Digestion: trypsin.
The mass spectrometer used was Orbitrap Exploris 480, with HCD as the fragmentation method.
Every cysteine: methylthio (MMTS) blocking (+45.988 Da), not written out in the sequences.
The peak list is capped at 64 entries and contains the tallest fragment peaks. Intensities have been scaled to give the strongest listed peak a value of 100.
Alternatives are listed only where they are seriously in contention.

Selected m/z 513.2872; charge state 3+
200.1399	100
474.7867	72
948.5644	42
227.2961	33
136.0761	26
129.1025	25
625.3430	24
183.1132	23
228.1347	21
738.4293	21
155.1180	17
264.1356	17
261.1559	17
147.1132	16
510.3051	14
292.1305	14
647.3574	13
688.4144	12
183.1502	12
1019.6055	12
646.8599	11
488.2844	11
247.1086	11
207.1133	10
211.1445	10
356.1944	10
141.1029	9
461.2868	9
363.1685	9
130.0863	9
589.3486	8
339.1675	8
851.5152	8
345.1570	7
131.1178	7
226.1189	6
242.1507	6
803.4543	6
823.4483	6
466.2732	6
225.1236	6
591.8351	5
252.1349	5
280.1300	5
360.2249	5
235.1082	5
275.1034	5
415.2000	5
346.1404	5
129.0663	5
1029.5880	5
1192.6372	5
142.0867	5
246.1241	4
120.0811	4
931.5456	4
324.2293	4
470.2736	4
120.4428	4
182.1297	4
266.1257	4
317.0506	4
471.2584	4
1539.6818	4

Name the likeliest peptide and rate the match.
NLQYAPLLHQVNK
Confidence: 0.99
Other possibilities: nothing close

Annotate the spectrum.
[(129.1025, "y1-H2O"), (130.0863, "y1-NH3"), (136.0761, "imm. Y"), (147.1132, "y1"), (183.1502, "PL-CO internal"), (200.1399, "a2"), (207.1133, "YA-CO internal"), (211.1445, "PL internal"), (228.1347, "b2"), (235.1082, "YA internal"), (242.1507, "LQ internal"), (261.1559, "y2"), (264.1356, "QY-CO internal"), (266.1257, "HQ internal"), (292.1305, "QY internal"), (324.2293, "PLL internal"), (339.1675, "b3-NH3"), (356.1944, "b3"), (360.2249, "y3"), (363.1685, "QYA internal"), (461.2868, "PLLH internal"), (466.2732, "y8-NH3++"), (470.2736, "y4-H2O"), (471.2584, "y4-NH3"), (474.7867, "y8++"), (488.2844, "y4"), (510.3051, "y9++"), (589.3486, "PLLHQ internal"), (591.8351, "y10++"), (625.3430, "y5"), (647.3574, "y11-NH3++"), (688.4144, "PLLHQV internal"), (738.4293, "y6"), (851.5152, "y7"), (931.5456, "y8-NH3"), (948.5644, "y8"), (1019.6055, "y9")]

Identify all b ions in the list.
b2 and b3.

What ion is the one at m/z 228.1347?
Assignment for m/z 228.1347: b2, i.e. the first 2 residues (NL), charge 1+.

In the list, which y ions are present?
y1, y2, y3, y4, y5, y6, y7, y8, y9 and y10.